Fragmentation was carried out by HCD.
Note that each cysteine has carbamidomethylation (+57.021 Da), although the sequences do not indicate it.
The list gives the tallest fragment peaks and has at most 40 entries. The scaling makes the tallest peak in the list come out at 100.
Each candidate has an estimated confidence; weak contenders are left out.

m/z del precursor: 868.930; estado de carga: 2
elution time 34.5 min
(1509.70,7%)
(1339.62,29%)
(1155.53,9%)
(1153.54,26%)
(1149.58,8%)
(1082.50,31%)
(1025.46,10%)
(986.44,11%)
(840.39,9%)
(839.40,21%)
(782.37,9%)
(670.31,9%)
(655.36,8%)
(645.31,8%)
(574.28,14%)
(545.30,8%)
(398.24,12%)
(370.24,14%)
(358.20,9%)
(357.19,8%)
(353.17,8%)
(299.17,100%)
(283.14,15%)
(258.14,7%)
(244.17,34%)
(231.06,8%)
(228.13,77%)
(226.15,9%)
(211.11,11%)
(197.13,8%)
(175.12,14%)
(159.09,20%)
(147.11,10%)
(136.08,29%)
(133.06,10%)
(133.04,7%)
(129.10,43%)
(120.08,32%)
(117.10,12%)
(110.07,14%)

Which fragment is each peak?
m/z 299.17: b3
m/z 228.13: b2
m/z 129.10: y1-H2O
m/z 244.17: y2
m/z 1082.50: y10
m/z 1339.62: y12
m/z 1153.54: y11
m/z 839.40: y8
m/z 159.09: W immonium
m/z 370.24: a4
m/z 574.28: y5
m/z 110.07: H immonium
m/z 398.24: b4
m/z 211.11: b2-NH3
m/z 147.11: y1
m/z 226.15: y2-H2O
m/z 782.37: y7
m/z 358.20: y3
m/z 670.31: y12++
m/z 645.31: y6
m/z 357.19: AVW internal
m/z 655.36: b6
m/z 1509.70: y14

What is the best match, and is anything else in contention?
VQAVWAGWGHASENPK
Confidence: 0.99

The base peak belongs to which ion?
m/z 299.17 is identified as b3, representing the first 3 residues (VQA), charge 1+.

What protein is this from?
Acetyl-CoA carboxylase 1 (ACACA, Q13085), residues 202 to 217 (other genes whose proteins hold it: 1).

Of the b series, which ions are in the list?
b2, b3, b4 and b6.